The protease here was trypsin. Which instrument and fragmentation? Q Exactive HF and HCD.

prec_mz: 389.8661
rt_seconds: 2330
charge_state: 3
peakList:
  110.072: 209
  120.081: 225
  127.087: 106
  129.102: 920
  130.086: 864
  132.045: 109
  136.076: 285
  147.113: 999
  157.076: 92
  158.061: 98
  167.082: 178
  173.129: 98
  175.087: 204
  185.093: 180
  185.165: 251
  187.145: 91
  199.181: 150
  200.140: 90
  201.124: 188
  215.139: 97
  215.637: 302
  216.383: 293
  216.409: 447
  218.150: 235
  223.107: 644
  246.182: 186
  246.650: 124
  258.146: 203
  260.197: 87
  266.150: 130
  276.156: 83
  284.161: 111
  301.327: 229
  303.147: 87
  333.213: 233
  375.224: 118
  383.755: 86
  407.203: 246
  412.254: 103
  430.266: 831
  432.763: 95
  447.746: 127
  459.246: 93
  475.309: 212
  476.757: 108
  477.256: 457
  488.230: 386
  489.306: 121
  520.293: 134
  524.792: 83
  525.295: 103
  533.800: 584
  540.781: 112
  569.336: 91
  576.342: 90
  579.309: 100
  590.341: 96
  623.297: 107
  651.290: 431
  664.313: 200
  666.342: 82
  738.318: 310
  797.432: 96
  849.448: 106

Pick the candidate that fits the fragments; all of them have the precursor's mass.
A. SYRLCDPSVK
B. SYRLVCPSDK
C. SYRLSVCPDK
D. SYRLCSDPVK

Best fit: A

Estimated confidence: high
Explained peaks: {"y1": 147.113, "y2": 246.182, "y3": 333.213, "y4": 430.266, "y4^2+": 215.637, "y8^2+": 459.246, "y9^2+": 540.781, "b3": 407.203, "b4": 520.293, "b5": 623.297, "b6": 738.318, "y1-H2O": 129.102, "y1-NH3": 130.086, "y4-H2O": 412.254, "b5-H2O^2+": 303.147, "a2": 223.107, "internal-PSV-H2O": 266.150, "internal-PSV": 284.161, "internal-RLCD": 488.230, "Y immonium": 136.076}